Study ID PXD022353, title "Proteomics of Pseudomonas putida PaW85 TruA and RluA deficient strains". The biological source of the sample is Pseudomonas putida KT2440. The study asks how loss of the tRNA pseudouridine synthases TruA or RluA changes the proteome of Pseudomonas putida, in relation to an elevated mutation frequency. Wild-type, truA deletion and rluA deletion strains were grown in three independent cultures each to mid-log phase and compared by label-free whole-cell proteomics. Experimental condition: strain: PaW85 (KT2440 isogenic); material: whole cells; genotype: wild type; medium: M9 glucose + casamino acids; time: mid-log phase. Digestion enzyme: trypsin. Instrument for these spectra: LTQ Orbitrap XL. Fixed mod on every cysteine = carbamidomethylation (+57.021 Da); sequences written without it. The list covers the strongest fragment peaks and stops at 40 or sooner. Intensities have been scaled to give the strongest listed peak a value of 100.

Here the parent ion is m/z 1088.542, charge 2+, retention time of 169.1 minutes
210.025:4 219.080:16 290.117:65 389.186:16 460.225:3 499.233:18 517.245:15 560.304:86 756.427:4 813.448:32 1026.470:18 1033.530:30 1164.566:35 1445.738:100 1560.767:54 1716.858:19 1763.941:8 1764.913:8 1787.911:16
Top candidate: AM(ox)AVAGVDPAIMGYGPVPSTQK
Estimated confidence: fair
Close rivals: SMAVAGVDPAIMGYGPVPSTQK (speculative)
Different peptides fit this precursor.
Precursor neutral mass: 2175.069 Da
Labelled peaks (best match):
  1445.74 y14
  560.30 y5
  290.12 b3
  1560.77 y15
  1164.57 y11
  813.45 y8
  1033.53 y10
  1716.86 y17
  499.23 b6-H2O
  389.19 b4
  219.08 b2
  1787.91 y18
  517.25 b6
  756.43 y7
  460.23 b5